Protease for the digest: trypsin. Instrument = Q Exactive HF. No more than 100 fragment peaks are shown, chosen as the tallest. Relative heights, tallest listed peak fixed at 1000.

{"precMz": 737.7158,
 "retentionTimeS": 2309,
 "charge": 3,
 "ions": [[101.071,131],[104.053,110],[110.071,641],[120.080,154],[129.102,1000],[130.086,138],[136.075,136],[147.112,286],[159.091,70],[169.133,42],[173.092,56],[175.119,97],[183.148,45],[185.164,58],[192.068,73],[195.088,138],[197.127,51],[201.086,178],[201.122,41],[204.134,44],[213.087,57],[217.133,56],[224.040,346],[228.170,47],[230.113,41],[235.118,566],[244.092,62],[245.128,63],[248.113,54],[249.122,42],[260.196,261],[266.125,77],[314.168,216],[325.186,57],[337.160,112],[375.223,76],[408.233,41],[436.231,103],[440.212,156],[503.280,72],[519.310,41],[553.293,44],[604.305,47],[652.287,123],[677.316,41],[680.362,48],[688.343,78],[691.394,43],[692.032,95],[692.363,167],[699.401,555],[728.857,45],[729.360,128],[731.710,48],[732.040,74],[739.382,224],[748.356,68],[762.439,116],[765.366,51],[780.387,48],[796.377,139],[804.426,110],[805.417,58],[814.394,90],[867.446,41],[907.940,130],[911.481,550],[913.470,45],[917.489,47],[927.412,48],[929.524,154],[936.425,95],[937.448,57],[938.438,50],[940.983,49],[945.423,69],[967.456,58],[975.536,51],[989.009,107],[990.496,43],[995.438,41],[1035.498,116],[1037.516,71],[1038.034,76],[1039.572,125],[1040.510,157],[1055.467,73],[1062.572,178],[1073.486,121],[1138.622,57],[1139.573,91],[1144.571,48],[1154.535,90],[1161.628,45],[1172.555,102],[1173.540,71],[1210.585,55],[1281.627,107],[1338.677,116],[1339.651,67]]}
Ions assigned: y1 147.11; y2 260.20; y3 375.22; y4 503.28; y6 699.40; y8 911.48; y9 1039.57; y17^2 989.01; b2 235.12; b8 945.42; b9 1073.49; b10 1172.56; y1-H2O 129.10; y1-NH3 130.09; b7-H2O 796.38; b8-H2O 927.41; b9-H2O 1055.47; b10-H2O 1154.54; b13-NH3^2 748.36; b17-H2O^2 967.46; precursor-H2O^3 731.71; precursor-NH3^3 732.04; int PVQ 325.19; int DPVQ 440.21; int PVQDI 553.29; int PDPVQD 652.29; Imm-Q 101.07; Imm-M 104.05; Imm-H 110.07; Imm-F 120.08
Proposed peptides: {"HPPFFSTMQVKPDPVQDIK": 0.99}
Elemental formula: C102H155N25O28S | Calculated monoisotopic mass: 2210.1194 Da | Intensity explained: 51% | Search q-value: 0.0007 | Measured neutral mass: 2210.126 Da